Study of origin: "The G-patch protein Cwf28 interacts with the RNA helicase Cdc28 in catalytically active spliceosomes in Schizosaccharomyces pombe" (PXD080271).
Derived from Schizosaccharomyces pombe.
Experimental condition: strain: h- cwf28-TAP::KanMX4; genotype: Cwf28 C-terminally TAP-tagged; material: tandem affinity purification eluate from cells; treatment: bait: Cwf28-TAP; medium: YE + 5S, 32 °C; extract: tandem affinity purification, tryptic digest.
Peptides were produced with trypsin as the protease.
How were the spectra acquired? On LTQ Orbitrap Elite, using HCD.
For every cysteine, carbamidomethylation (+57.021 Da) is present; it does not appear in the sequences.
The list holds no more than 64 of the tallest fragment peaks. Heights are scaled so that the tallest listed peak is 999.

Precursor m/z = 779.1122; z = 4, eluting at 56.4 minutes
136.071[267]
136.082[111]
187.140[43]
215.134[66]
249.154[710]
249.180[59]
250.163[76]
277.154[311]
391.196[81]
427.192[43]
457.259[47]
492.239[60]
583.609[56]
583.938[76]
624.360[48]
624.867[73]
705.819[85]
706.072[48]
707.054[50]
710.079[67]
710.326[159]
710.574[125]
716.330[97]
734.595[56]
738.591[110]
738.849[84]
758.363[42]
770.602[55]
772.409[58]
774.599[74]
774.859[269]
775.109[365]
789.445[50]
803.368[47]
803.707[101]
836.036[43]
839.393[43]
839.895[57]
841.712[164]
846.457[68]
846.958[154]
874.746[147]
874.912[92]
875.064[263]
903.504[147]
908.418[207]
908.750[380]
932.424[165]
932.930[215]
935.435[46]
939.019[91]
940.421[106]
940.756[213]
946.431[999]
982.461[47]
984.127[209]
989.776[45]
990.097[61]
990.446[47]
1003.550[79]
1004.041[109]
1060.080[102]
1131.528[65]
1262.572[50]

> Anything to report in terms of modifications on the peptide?
No, none to report.

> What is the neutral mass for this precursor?
Taking the proton mass 1.00728 off the m/z and then multiplying by 4 gives 3112.420 Da.

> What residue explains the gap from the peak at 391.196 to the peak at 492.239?
The difference is 101.043, which corresponds to threonine (T), residue mass 101.048.

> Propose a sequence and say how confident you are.
YLNTVDDKDSVDAYNRFPFHSYFGDK, 0.99

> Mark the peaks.
946.431 y24(3+); 908.750 y23(3+) M+1; 775.109 p-17(4+) M+1; 277.154 b2; 774.859 p-17(4+); 932.930 y15(2+) M+1; 984.127 y25(3+); 908.418 y23(3+); 932.424 y15(2+); 841.712 y21(3+); 710.326 y24(4+) M+1; 710.574 y24(4+) M+2; 803.707 y20(3+) M+1; 716.330 y6; 874.912 y14(2+); 391.196 b3; 583.938 y14(3+) M+1; 710.079 y24(4+); 492.239 b4; 839.895 y13(2+) M+1; 583.609 y14(3+); 803.368 y20(3+); 935.435 b16(2+); 989.776 b25(3+); 427.192 y7(2+); 839.393 y13(2+)